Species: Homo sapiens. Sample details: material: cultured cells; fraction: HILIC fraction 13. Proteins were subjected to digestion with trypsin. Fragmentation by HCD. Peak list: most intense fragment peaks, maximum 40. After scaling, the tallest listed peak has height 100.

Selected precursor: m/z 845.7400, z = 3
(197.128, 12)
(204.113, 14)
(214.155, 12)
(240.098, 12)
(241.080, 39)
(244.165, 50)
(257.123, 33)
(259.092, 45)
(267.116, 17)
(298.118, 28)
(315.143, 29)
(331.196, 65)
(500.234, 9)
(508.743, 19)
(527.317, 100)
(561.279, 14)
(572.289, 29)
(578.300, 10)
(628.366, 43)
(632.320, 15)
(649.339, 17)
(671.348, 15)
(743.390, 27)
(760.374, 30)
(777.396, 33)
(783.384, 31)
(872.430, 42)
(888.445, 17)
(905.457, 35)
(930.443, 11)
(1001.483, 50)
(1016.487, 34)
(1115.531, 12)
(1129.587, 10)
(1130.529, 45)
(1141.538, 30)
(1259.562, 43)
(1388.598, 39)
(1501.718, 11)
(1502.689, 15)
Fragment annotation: {"244.17": "y2 +PK", "331.20": "y3 +S", "527.32": "y5 +PV", "628.37": "y6 +T", "743.39": "y7 +D", "872.43": "y8 +E", "1001.48": "y9 +E", "1130.53": "y10 +E", "1259.56": "y11 +E", "1388.60": "y12 +E", "578.30": "b5", "649.34": "b6 +A", "777.40": "b7 +Q", "905.46": "b8 +Q", "561.28": "b5-NH3", "632.32": "b6-NH3", "760.37": "b7-NH3", "1016.49": "b9-NH3", "508.74": "b9-NH3++", "1129.59": "b10-NH3", "214.16": "a2", "197.13": "PV internal", "241.08": "EE-H2O internal", "257.12": "QQ internal", "259.09": "EE internal", "500.23": "QLEE internal"}
Plausible peptides:
  QLAHQAQQQLEEEEEDTPVSPK as its M+1 isotope (prob. 0.90)
Molecular formula: C106H168N30O42
Share of listed intensity explained: 76%
Bond coverage: 14 of 21